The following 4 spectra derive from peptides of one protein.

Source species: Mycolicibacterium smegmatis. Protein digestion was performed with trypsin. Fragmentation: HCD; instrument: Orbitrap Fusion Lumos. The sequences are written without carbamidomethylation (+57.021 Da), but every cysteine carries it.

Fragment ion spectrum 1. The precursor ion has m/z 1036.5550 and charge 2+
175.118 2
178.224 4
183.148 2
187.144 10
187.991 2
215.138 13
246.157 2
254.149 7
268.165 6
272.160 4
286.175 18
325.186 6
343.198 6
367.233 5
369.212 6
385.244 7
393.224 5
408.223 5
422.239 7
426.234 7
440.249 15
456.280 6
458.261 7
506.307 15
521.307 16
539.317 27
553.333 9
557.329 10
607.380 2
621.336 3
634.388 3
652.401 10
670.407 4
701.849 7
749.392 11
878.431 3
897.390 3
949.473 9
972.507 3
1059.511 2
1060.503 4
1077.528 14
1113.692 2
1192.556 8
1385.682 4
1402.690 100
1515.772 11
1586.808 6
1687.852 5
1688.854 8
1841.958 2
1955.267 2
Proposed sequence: TIAVTALPLDQAEGADIFAR (99%)
Ions assigned: 175.118 = y1, 187.144 = a2, 215.138 = b2, 246.157 = y2, 254.149 = internal AVT-H2O, 268.165 = b3-H2O, 272.160 = internal AVT, 286.175 = b3, 343.198 = internal AVTA, 367.233 = b4-H2O, 385.244 = b4, 393.224 = y3, 506.307 = y4, 539.317 = b6-H2O, 557.329 = b6, 621.336 = y5, 652.401 = b7-H2O, 670.407 = b7, 701.849 = y13++, 749.392 = y7, 878.431 = y8, 949.473 = y9, 1059.511 = y10-H2O, 1060.503 = y10-NH3, 1077.528 = y10, 1192.556 = y11, 1402.690 = y13, 1515.772 = y14, 1586.808 = y15, 1687.852 = y16, 1688.854 = y16 13C

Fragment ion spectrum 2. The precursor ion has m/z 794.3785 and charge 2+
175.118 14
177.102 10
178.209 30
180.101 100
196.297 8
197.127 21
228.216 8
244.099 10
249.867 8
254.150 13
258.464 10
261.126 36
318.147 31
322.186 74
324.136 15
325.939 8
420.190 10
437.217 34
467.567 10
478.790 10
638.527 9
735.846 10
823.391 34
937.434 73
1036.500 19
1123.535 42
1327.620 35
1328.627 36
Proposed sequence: LM(ox)GFSVNGSLEDFR (99%)
Ions assigned: 175.118 = y1, 197.127 = b2-CH4SO, 254.150 = b3-CH4SO, 261.126 = b2, 318.147 = b3, 322.186 = y2, 420.190 = y3-NH3, 437.217 = y3, 823.391 = y7, 937.434 = y8, 1036.500 = y9, 1123.535 = y10, 1327.620 = y12, 1328.627 = y12 13C

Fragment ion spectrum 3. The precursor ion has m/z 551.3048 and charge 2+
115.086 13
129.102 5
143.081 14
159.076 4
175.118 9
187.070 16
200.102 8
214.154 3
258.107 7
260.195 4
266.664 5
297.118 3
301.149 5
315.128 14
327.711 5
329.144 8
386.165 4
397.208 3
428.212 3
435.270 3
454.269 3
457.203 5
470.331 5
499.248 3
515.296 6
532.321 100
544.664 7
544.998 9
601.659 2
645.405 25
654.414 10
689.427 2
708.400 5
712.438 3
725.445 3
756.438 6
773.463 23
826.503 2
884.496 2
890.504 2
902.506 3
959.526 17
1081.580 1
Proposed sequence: AAGEQIPFIR (99%)
Ions assigned: 115.086 = a2, 143.081 = b2, 159.076 = internal GE-CO, 175.118 = y1, 187.070 = internal GE, 200.102 = b3, 258.107 = internal EQ, 297.118 = internal GEQ-H2O, 301.149 = a4, 315.128 = internal GEQ, 329.144 = b4, 386.165 = internal AGEQ, 428.212 = internal GEQI, 435.270 = y3, 457.203 = b5, 515.296 = y4-NH3, 532.321 = y4, 645.405 = y5, 756.438 = y6-NH3, 773.463 = y6, 884.496 = y7-H2O, 902.506 = y7, 959.526 = y8

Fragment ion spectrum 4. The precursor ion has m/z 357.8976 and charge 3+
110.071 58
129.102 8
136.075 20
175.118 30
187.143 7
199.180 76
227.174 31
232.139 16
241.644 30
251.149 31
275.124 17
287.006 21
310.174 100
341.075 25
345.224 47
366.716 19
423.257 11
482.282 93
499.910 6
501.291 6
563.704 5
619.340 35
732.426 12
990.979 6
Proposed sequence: LLLLHHIGR (99%)
Ions assigned: 110.071 = immonium H, 175.118 = y1, 199.180 = a2, 227.174 = b2, 232.139 = y2, 241.644 = y4++, 251.149 = internal LH, 275.124 = internal HH, 310.174 = y5++, 345.224 = y3, 366.716 = y6++, 423.257 = y7++, 482.282 = y4, 501.291 = internal LLHH, 619.340 = y5, 732.426 = y6

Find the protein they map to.
Deazaflavin-dependent nitroreductase family protein (MSMEI_1937, I7FI08).

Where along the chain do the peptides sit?
LLLLHHIGR (37-45), TIAVTALPLDQAEGADIFAR (97-116), LMGFSVNGSLEDFR (132-145), AAGEQIPFIR (146-155).

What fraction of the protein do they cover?
Of the 162 residues in the protein, the peptides cover 53, or 33%.